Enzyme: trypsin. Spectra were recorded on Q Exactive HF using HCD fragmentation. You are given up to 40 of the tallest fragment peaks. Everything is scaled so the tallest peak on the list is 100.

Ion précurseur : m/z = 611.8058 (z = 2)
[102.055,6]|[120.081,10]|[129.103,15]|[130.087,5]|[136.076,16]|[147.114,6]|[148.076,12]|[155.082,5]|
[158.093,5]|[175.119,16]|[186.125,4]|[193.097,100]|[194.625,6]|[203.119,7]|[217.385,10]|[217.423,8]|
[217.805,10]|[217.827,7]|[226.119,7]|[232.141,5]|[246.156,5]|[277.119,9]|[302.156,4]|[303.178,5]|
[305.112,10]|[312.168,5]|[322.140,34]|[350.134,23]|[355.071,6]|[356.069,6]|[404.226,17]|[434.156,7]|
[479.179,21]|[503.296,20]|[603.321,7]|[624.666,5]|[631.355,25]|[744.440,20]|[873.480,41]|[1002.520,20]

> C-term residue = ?
R, arginine.

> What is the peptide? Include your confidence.
(cam)-YEELQVTAGR (85%); alternatively another sequence or form (15%)

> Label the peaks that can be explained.
175.119 is y1 | 232.141 is y2 | 303.178 is y3 | 404.226 is y4 | 503.296 is y5 | 631.355 is y6 | 744.440 is y7 | 873.480 is y8 | 1002.520 is y9 | 350.134 is b2 | 479.179 is b3 | 158.093 is y1-NH3 | 193.097 is a1 | 322.140 is a2 | 102.055 is imm E | 136.076 is imm Y

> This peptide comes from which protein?
Keratin, type II cytoskeletal 75 (KRT75, O95678), residues 346 to 355; number of other genes with the same peptide: 2.